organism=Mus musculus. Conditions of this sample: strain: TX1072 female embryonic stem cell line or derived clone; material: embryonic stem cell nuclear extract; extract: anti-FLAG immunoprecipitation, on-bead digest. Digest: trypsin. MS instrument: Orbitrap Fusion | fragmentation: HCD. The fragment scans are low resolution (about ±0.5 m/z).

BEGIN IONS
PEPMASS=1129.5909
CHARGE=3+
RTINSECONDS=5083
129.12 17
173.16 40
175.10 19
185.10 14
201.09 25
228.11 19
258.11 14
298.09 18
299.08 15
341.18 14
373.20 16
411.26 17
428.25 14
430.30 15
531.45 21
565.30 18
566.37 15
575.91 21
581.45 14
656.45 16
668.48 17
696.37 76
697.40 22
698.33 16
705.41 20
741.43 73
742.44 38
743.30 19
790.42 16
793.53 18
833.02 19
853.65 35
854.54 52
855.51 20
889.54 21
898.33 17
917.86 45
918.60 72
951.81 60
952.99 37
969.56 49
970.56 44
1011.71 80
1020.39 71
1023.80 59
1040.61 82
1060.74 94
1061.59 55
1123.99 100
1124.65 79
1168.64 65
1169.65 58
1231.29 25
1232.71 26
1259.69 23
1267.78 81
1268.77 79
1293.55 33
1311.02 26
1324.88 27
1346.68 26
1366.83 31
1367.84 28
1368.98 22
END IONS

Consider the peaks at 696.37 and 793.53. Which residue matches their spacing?
The residue matching the gap of 97.16 is proline (P), residue mass 97.05.

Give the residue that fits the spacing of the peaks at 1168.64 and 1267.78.
Spacing 99.14 -> valine (V), residue mass 99.07.

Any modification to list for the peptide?
Modifications to report: none.

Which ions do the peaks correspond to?
m/z 129.12: a(1)+
m/z 175.10: y(1)+
m/z 341.18: y(3)-H2O+
m/z 430.30: y(4)+
m/z 531.45: y(5)+
m/z 565.30: b(5)+
m/z 696.37: b(6)+
m/z 697.40: b(6)+ isotope
m/z 741.43: y(7)+
m/z 742.44: y(7)+ isotope
m/z 793.53: b(7)+
m/z 853.65: b(16)++
m/z 854.54: y(8)+
m/z 855.51: y(8)+ isotope
m/z 917.86: b(17)++
m/z 969.56: y(9)+
m/z 1040.61: y(10)+
m/z 1060.74: b(19)++
m/z 1168.64: y(11)+
m/z 1169.65: y(11)+ isotope
m/z 1267.78: y(12)+
m/z 1268.77: y(12)+ isotope
m/z 1346.68: y(25)++
m/z 1366.83: y(13)+
m/z 1367.84: y(13)+ isotope

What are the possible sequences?
RHSLAMPGETVLNGNQEWVVQADLPLTAAIR, very high, 99%

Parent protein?
Kazrin (Kazn, Q69ZS8), residues 262 to 292.

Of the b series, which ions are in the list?
b5, b6, b7, b16, b17 and b19.

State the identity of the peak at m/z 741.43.
At m/z 741.43: y(7)+, corresponding to the last 7 residues (PLTAAIR), charge 1+.